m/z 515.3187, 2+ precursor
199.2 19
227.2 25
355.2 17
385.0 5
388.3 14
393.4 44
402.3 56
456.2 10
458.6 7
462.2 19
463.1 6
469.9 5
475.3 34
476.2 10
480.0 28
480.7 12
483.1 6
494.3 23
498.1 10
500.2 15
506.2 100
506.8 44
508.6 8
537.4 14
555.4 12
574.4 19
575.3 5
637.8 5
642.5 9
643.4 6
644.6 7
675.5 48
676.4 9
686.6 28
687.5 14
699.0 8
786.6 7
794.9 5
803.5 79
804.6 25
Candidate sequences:
#1 LLQTVSGLAK 99%
Modified residues: none | Matched intensity: 68% | Bond coverage: 5 of 9 | Neutral mass: 1028.623 Da | Order not fixed by the main ion series: G7-K10
Fragment ions: 199.2 (a2+), 227.2 (b2+), 355.2 (b3+), 388.3 (y4+), 393.4 (y8-H2O++), 402.3 (y8++), 456.2 (b4+), 475.3 (y5+), 476.2 (y5+ isotope), 506.2 (precursor-H2O++), 537.4 (b5-H2O+), 555.4 (b5+), 574.4 (y6+), 575.3 (y6+ isotope), 642.5 (b6+), 675.5 (y7+), 676.4 (y7+ isotope), 786.6 (y8-NH3+), 803.5 (y8+), 804.6 (y8+ isotope)

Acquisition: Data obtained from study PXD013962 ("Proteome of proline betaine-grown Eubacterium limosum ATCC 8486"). Organism(s): Eubacterium limosum. Conditions of this sample: strain: ATCC 8486; material: cells; medium: defined medium with 50 mM proline betaine; treatment: growth substrate proline betaine. Proteins were subjected to digestion with trypsin. These spectra were measured on Orbitrap Fusion. Fragments were measured at unit resolution, so match them within 0.5 m/z.